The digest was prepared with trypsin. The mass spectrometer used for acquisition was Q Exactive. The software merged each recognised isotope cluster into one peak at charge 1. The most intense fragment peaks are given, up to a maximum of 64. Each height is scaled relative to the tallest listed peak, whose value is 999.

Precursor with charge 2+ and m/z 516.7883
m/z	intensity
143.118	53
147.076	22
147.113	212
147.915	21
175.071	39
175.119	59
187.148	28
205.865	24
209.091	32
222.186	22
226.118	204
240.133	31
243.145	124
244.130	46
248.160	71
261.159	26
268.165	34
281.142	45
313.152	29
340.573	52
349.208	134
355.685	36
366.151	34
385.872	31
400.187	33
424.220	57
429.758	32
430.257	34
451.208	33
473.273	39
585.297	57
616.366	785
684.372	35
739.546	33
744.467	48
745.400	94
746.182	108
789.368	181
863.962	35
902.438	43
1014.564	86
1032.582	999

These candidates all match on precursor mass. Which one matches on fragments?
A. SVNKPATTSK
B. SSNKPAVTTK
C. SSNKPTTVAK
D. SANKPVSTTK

B, sequence SSNKPAVTTK. Per candidate, the matched b and y ions number 2 for A, 10 for B, 6 for C and 5 for D.

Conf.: 0.99
Marked peaks: 147.076 a2 | 147.113 y1 | 175.071 b2 | 248.160 y2 | 268.165 int PAV | 349.208 y3 | 400.187 b4-NH3 | 429.758 y8^2+ | 430.257 y8^2+ 13C | 473.273 y9^2+ | 585.297 b6 | 616.366 y6 | 684.372 b7 | 744.467 y7